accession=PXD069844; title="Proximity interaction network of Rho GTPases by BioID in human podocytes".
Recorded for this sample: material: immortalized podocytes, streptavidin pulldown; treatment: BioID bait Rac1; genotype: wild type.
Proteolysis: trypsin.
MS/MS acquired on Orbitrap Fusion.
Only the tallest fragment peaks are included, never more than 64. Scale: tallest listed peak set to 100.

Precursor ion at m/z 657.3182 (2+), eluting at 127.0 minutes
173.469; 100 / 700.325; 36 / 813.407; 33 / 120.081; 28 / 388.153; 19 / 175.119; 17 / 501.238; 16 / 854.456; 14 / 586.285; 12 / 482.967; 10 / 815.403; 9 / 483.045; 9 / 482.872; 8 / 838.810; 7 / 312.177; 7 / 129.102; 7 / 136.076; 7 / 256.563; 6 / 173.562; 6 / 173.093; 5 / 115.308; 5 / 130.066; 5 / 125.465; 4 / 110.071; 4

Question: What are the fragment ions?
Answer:
175.12 → y1 +R
312.18 → y2 +H
586.29 → y4 +C(+58.01)L
700.33 → y5 +N
813.41 → y6 +L
388.15 → b3 +(-17.03)-QEF
501.24 → b4 +L
110.07 → imm. H
120.08 → imm. F

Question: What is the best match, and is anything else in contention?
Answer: (-17.03)-QEFLLNC(+58.01)LHR - 99%

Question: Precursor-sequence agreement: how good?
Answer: m/z calculated: 657.3190. Resulting error: -1.2 ppm.

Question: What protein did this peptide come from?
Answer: RalA-binding protein 1 (RALBP1, Q15311), residues 405 to 414.

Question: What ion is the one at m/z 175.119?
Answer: m/z 175.119 is identified as y1, representing the last residue (R), charge 1+.

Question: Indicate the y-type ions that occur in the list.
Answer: y1, y2, y4, y5 and y6.